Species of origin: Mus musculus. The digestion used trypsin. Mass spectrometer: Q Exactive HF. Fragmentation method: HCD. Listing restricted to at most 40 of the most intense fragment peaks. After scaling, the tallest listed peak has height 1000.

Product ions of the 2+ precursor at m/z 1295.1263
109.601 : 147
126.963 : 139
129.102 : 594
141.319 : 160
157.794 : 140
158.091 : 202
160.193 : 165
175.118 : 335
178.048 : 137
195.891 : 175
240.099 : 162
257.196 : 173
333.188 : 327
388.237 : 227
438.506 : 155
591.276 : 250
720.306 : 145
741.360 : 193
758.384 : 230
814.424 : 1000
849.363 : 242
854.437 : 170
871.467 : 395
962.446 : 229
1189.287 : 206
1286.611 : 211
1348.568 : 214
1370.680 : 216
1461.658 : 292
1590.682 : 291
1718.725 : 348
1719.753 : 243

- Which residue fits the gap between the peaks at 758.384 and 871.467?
  A residue mass of 113.084, that of leucine or isoleucine (L/I), matches the observed gap of 113.083.

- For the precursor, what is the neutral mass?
  Using (m/z − 1.00728) × 2, the mass is 2588.238 Da.

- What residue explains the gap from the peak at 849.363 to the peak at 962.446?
  The interval measures 113.083 and matches leucine or isoleucine (L/I), residue mass 113.084.

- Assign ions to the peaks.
  175.118	y1
333.188	y3
591.276	y5
720.306	y6
849.363	y7
962.446	y8
1348.568	y11
1461.658	y12
1590.682	y13
257.196	b2
388.237	b3
758.384	b6
871.467	b7
814.424	b13 2+
158.091	y1-NH3
741.360	b6-NH3
1286.611	p-NH3 2+

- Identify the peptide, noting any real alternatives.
  KKMQQNIQELEEQLEEEESAR (confident)

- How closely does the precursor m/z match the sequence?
  The mass error is -0.3 ppm, as the calculated m/z is 1295.1267.

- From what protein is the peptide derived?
  Myosin-9 (Myh9, Q8VDD5), residues 939 to 959.

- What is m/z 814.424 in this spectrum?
  The peak at m/z 814.424 comes from b13 2+, that is, the first 13 residues (KKMQQNIQELEEQ), charge 2+.